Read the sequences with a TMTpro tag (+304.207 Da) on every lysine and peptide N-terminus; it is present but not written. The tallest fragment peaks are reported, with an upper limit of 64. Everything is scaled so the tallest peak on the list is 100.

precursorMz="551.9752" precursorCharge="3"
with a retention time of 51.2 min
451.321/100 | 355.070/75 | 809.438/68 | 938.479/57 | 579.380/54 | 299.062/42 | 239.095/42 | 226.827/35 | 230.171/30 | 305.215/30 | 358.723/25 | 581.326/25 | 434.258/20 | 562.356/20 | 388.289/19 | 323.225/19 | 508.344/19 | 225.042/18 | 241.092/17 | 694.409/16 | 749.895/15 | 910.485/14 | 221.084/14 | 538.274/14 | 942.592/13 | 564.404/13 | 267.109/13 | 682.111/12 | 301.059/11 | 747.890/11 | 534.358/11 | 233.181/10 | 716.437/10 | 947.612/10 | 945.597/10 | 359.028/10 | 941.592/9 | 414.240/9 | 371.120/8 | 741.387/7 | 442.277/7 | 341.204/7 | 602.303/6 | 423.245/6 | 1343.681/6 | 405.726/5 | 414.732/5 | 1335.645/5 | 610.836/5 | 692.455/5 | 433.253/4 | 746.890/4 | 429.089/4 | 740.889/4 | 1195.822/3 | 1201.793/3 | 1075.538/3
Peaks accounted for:
ion	m/z
y1 +K	451.321
y2 +Q	579.380
y3 +H	716.437
y3²⁺	358.723
y4²⁺ +E	423.245
y7²⁺ +FLD	610.836
b1 +E	434.258
b2 +F	581.326
b3 +L	694.409
b4 +D	809.438
b5 +E	938.479
b6 +H	1075.538
b6²⁺	538.274
b7²⁺ +Q	602.303
y2-NH3	562.356
y4-H2O²⁺	414.240
y4-NH3²⁺	414.732
a5	910.485
int(EH)	267.109
tag ion	305.215
Matches:
1. EFLDEHQK: high, 99%
PTMs: only the fixed ones; Elemental formula: C62[13C]14H118N14[15N]4O22; Monoisotopic mass: 1652.9019 Da; Precursor mass error: +1.1 ppm; Intensity explained: 48%; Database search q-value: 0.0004; Measured neutral mass: 1652.904 Da; Order not fixed by the main ion series: none

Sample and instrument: Digestion protease: trypsin. These spectra were measured on Orbitrap Fusion Lumos.